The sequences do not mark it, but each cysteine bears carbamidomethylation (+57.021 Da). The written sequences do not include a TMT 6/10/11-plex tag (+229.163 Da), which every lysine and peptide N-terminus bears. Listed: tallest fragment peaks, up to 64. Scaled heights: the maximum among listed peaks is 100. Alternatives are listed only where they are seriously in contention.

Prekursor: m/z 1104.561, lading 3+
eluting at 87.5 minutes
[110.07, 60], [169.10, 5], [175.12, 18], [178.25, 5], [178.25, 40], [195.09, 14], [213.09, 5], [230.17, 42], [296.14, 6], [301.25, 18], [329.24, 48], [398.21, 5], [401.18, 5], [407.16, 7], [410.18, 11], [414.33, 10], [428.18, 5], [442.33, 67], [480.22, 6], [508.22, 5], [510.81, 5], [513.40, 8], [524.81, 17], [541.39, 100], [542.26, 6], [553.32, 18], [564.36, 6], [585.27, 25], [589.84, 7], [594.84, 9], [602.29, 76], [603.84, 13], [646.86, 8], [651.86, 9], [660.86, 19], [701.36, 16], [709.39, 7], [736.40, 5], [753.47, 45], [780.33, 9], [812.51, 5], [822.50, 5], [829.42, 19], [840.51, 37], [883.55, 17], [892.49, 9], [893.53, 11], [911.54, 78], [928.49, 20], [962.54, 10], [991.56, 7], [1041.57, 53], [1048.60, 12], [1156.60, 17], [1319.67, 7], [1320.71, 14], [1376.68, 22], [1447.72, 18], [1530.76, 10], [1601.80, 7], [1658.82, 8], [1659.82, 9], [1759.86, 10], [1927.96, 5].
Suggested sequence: VIVPDSAHGTNPATGAM(ox)AGYDIVQVPSNER
Reliability: almost certain
Mods: oxidation on M17 | Explained intensity: 90% | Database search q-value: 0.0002 | Organism: Desulfitobacterium hafniense | Order not fixed by the main ion series: P4-D5, A13-M17, P26-E29
Fragment ions: y_1 at 175.12, y_5 at 602.29, y_6 at 701.36, y_7 at 829.42, y_8 at 928.49, y_9 at 1041.57, y_10 at 1156.60, y_11 at 1319.67, y_12 at 1376.68, y_13 at 1447.72, b_1 at 329.24, b_2 at 442.33, b_3 at 541.39, b_5 at 753.47, b_6 at 840.51, b_7 at 911.54, b_8 at 1048.60, b_8^2 at 524.81, b_9^2 at 553.32, b_10^2 at 603.84, b_11 at 1320.71, b_11^2 at 660.86, b_12^2 at 709.39, y_3-NH3 at 401.18, y_5-NH3 at 585.27, y_14-CH4SO at 1530.76, y_15-CH4SO at 1601.80, y_16-CH4SO at 1658.82, y_17-CH4SO at 1759.86, y_19-CH4SO at 1927.96, b_6-H2O at 822.50, b_7-H2O at 893.53, b_10-H2O^2 at 594.84, b_11-H2O^2 at 651.86, b_13-NH3^2 at 736.40, a_1 at 301.25, a_2 at 414.33, a_3 at 513.40, a_6 at 812.51, a_7 at 883.55, internal PA at 169.10, internal HG at 195.09, internal PD at 213.09, internal SAH at 296.14, internal VPSN at 398.21, internal AGYD at 407.16, internal HGTN at 410.18, internal PSNE at 428.18, internal PDSAH at 508.22, imm H at 110.07, cleaved tag at 230.17, y_16-CH4SO 13C at 1659.82

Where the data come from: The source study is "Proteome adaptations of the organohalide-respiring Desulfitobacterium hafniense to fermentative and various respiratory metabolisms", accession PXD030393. This one is from Desulfitobacterium hafniense DCB-2. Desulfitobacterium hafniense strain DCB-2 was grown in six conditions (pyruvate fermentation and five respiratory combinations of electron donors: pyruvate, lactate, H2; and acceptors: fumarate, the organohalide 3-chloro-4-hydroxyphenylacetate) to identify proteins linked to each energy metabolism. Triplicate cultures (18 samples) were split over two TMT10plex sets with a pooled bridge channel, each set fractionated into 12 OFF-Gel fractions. Sample details: strain: DCB-2; material: cells; extract: OFF-Gel peptide fraction; fraction: 02. Proteins were cut into peptides with trypsin. Instrument and fragmentation method: Orbitrap Fusion Lumos, HCD.